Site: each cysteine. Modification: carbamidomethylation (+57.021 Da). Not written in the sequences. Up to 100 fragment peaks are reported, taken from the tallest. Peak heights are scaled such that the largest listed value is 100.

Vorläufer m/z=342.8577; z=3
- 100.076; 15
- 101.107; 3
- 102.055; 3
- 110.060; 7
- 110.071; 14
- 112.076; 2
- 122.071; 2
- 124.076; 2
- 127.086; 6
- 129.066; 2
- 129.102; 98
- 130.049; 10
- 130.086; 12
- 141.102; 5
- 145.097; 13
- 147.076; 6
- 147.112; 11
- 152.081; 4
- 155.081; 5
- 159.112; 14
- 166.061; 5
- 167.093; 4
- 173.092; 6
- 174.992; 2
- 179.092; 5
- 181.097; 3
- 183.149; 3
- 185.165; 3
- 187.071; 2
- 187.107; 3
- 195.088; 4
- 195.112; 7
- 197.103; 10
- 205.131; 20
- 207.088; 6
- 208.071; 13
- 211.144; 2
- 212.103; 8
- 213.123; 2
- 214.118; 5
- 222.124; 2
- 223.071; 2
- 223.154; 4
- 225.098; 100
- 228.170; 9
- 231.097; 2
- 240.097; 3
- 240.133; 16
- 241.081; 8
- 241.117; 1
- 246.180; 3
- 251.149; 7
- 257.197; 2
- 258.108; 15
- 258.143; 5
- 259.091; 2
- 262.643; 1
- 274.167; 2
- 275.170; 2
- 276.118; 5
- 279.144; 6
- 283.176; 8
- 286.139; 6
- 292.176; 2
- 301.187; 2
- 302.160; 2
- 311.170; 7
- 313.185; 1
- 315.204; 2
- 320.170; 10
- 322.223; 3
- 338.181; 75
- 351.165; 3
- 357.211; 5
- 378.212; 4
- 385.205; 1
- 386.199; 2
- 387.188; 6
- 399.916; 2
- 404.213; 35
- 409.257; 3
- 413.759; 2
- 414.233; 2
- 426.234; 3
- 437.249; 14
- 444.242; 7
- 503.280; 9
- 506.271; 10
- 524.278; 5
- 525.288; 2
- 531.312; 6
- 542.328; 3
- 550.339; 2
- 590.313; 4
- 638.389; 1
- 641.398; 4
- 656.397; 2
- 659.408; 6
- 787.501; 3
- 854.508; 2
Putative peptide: SHLVSVKEQ
Match confidence: 99%
Formula: C44H75N13O15; Theoretical neutral mass: 1025.5506 Da; Precursor error: +0.7 ppm; Cleavages seen: 7 of 8; Taxon: Bacillus subtilis
Interpreted peaks:
225.098,b2
338.181,b3
404.213,y3
240.133,internal-KE-18
258.108,y2-18
437.249,b4
110.071,immonium H
159.112,internal-VS-28
130.049,y1-17
320.170,b3-18
506.271,b5-18
197.103,a2
228.170,internal-VK
503.280,y4
251.149,internal-HL
444.242,internal-SVKE
387.188,y3-17
147.076,y1
207.088,b2-18
357.211,internal-VKE
524.278,b5
276.118,y2
258.143,internal-KE
223.154,internal-HL-28
590.313,y5
187.107,internal-VS
102.055,immonium E
409.257,a4
101.107,immonium K
259.091,y2-17
129.066,y1-18
315.204,internal-SVK
386.199,y3-18
262.643,b5(2+)

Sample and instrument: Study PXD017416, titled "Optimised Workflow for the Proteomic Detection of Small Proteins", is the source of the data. The sample was sourced from Bacillus subtilis subsp. subtilis str. 168. Conditions of this sample: strain: 168 trp+; material: cells (intracellular proteins); extract: Lys-C digest; method: Q Exactive, HCD. Spectra were acquired by HCD fragmentation.